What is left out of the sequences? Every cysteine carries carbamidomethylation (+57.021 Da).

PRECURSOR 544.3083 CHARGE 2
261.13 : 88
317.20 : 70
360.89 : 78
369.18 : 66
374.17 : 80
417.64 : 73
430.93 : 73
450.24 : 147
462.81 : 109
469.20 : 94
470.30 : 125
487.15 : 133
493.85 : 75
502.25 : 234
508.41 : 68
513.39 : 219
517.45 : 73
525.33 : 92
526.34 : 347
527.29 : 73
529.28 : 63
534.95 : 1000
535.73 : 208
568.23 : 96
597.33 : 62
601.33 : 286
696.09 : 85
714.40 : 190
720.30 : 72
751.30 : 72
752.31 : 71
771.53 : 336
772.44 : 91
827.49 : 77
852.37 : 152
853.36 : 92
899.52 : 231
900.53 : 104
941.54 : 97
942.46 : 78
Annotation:
261.13	y2+
317.20	b4+
374.17	y3+ or b5+
450.24	y9++
469.20	b6-H2O+
487.15	b6+
493.85	y10++
502.25	y4+
534.95	precursor-H2O++
568.23	b7-H2O+
601.33	y5+
714.40	y6+ or b8+
771.53	y7+
772.44	y7+ isotope
827.49	b9+
899.52	y9+
900.53	y9+ isotope
941.54	b10+
Peptide: TSGAGLVQINK, near certain, 99%
Calculated monoisotopic mass: 1086.6033 Da; Error: -1.2 ppm; Bond coverage: 7 of 10; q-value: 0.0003; Neutral mass: 1086.602 Da

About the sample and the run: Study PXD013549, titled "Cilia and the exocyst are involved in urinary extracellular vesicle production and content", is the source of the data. Sample organism: Canis lupus familiaris. Experimental condition: strain: MDCK; material: extracellular vesicles from conditioned medium; medium: MEM with 5% exosome-depleted FBS; extract: ultracentrifugation pellet, tryptic digest. The peptides result from digestion with trypsin. Instrument for these spectra: LTQ Orbitrap Elite. The fragment scans are low resolution (about ±0.5 m/z).